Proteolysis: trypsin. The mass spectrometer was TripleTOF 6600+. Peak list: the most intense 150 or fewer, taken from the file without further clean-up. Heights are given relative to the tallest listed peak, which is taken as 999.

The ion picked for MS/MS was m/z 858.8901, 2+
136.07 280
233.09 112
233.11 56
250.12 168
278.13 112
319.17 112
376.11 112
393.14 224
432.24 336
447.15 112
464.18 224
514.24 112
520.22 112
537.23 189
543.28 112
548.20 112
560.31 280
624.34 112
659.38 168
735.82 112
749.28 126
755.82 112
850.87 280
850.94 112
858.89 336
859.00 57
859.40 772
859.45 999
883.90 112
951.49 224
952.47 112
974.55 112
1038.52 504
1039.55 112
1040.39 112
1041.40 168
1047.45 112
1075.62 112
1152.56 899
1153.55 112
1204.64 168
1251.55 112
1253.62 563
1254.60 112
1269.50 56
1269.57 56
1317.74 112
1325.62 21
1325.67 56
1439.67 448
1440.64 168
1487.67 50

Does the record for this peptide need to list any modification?
No reportable modification.

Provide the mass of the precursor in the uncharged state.
1715.766 Da, which is the difference m/z − 1.00728 multiplied by 2.

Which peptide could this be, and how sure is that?
YNDATNSYEVQLDGK
Confidence: 99%

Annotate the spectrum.
1152.56 -> y10, 1253.62 -> y11, 1038.52 -> y9, 1439.67 -> y13, 432.24 -> y4, 858.89 -> precursor(2+), 136.07 -> Imm-Y, 560.31 -> y5, 951.49 -> y8, 393.14 -> b3, 464.18 -> b4, 250.12 -> a2, 659.38 -> y6, 1041.40 -> b9-17, 749.28 -> b7-17, 319.17 -> y3, 447.15 -> b4-17, 543.28 -> y5-17, 548.20 -> b5-17, 1040.39 -> b9-18